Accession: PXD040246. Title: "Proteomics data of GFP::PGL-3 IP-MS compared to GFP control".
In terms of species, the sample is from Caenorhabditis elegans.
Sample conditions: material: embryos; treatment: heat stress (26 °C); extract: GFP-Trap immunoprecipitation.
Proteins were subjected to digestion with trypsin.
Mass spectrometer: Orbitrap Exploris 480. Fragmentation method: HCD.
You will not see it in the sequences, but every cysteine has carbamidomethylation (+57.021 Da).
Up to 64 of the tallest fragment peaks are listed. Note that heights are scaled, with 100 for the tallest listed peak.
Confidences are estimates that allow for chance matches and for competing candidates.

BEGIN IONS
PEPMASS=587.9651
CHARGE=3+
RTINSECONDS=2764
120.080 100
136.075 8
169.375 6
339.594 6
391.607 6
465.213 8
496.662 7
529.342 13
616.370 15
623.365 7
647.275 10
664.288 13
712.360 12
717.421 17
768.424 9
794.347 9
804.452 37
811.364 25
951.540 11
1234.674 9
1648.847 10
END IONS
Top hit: KYEENFFSTSQLLR (90%)
Mods: none; Matched intensity: 67%; Cleavages seen: 6 of 13; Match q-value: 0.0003; Source protein: Dynamin-like GTPase OPA1, mitochondrial (eat-3, Q18965); Location: 516-529; Order taken from the database: K1-N5, Q11-R14
Annotated peaks: imm F = 120.080, y7 = 804.452, b6 = 811.364, y6 = 717.421, y5 = 616.370, y4 = 529.342, b5 = 664.288, imm Y = 136.075